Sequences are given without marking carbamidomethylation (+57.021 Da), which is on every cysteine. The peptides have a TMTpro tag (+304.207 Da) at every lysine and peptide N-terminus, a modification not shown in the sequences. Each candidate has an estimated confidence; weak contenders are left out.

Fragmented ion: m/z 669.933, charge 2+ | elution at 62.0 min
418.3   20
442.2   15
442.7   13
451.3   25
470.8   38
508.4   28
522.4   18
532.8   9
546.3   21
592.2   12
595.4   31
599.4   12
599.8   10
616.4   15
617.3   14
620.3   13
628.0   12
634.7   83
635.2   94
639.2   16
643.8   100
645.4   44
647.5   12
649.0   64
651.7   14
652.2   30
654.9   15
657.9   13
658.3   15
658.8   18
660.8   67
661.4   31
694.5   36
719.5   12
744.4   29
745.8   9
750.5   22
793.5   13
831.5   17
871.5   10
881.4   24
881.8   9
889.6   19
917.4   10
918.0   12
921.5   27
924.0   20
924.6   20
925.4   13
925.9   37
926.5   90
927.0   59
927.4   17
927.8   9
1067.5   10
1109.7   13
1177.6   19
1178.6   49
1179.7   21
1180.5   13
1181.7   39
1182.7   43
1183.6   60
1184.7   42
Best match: LQVVSGK
ID confidence: very high
Competing matches: none in contention
Chemical formula: C48[13C]14H109N11[15N]4O16
Share of listed intensity explained: 21%
Cleavages seen: 6 of 6
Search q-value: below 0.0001
Neutral mass: 1337.851 Da
Stretches of unproven order: none
Peaks accounted for:
b1	418.3
y1	451.3
y2	508.4
b2	546.3
y3	595.4
b3	645.4
parent-18^2+	660.8
y4	694.5
b4	744.4
y5	793.5
b5	831.5
b6-17	871.5
y6	921.5

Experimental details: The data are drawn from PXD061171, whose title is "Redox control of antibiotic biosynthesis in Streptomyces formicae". The sample analysed here came from Streptomyces formicae. The digestion used trypsin. MS/MS on Orbitrap Eclipse, fragmentation by CID. Fragments were measured at unit resolution, so match them within 0.5 m/z.